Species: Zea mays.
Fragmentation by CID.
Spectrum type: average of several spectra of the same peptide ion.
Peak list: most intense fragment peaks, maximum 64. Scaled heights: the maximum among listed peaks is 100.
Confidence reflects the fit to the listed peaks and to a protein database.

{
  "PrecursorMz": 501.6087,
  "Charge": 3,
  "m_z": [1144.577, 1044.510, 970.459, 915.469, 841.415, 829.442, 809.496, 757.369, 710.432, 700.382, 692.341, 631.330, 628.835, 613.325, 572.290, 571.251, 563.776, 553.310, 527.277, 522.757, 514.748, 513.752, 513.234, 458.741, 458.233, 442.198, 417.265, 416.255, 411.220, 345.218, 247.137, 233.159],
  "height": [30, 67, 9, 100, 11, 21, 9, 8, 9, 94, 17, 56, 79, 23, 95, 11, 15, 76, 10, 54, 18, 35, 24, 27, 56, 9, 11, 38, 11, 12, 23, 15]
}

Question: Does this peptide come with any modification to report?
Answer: No, nothing to report.

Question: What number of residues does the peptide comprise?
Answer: It has 13 residues.

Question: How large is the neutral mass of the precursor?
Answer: Using (m/z − 1.00728) × 3, the mass is 1501.804 Da.

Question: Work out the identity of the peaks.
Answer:
y3+ +VAR: 345.218
y4+ +A: 416.255
y5+ +H: 553.310
y6+ +F: 700.382
y8+ +SQ: 915.469
y8++: 458.233
y9+ +E: 1044.510
y9++: 522.757
y10++ +V: 572.290
y11++ +L: 628.835
b2+ +VF: 247.137
y9-H2O++: 513.752
y10-NH3++: 563.776
y4+ isotope: 417.265
y8++ isotope: 458.741

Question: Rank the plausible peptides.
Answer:
- VFLVESQFHAVAR, 99%

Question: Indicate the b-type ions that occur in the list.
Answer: b2.

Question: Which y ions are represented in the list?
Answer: y3, y4, y5, y6, y8, y9, y10 and y11.